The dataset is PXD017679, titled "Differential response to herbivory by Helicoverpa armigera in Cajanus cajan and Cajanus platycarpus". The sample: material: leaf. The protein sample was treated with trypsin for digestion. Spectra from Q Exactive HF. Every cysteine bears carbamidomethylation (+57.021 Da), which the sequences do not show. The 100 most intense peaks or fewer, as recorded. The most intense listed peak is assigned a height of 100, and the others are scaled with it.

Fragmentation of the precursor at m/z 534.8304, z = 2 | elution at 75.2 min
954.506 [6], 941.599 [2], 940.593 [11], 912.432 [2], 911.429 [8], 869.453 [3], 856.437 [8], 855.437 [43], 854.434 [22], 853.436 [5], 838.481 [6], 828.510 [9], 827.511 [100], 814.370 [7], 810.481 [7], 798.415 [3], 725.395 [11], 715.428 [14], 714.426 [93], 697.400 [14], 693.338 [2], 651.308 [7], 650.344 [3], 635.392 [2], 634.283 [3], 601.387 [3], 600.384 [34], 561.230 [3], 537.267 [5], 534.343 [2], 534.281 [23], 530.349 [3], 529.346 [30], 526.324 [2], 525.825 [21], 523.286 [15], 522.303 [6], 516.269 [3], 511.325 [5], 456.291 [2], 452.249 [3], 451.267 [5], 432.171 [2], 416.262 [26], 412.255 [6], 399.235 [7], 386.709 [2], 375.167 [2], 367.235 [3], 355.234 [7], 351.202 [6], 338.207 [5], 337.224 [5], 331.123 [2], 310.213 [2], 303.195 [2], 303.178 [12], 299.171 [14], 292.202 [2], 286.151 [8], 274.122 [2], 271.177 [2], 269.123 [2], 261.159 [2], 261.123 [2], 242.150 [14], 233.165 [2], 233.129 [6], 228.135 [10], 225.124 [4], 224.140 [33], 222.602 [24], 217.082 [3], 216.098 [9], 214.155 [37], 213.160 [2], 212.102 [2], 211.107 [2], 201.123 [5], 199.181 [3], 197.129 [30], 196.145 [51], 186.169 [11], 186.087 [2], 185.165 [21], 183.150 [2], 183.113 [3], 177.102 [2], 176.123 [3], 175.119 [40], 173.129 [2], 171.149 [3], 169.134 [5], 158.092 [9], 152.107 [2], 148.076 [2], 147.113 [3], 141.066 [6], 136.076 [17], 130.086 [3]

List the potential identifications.
QLINALLQR
P(correct): 99%

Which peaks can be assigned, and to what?
y1-NH3 158.092 | y1 175.119 | y1 M+1 176.123 | int. NA 186.087 | a2 214.155 | b2-H2O 224.140 | b2-NH3 225.124 | int. IN 228.135 | b2 242.150 | y2-NH3 286.151 | int. INA 299.171 | y2 303.178 | b3-H2O 337.224 | b3-NH3 338.207 | b3 355.234 | y3-NH3 399.235 | int. LINA 412.255 | y3 416.262 | b4-H2O 451.267 | b4-NH3 452.249 | b5-H2O 522.303 | b5-NH3 523.286 | precursor-H2O^2 525.825 | precursor-H2O^2 M+1 526.324 | y4 529.346 | y4 M+1 530.349 | y5 600.384 | y5 M+1 601.387 | b6-H2O 635.392 | y6-NH3 697.400 | y6 714.426 | y6 M+1 715.428 | y7-NH3 810.481 | y7 827.511 | y7 M+1 828.510 | y8 940.593 | y8 M+1 941.599

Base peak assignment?
Ion: y7. m/z: 827.511. Corresponds to the last 7 residues (INALLQR), charge 1+.

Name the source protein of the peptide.
non-specific serine/threonine protein kinase (KK1_042697, A0A151R110), residues 871 to 879.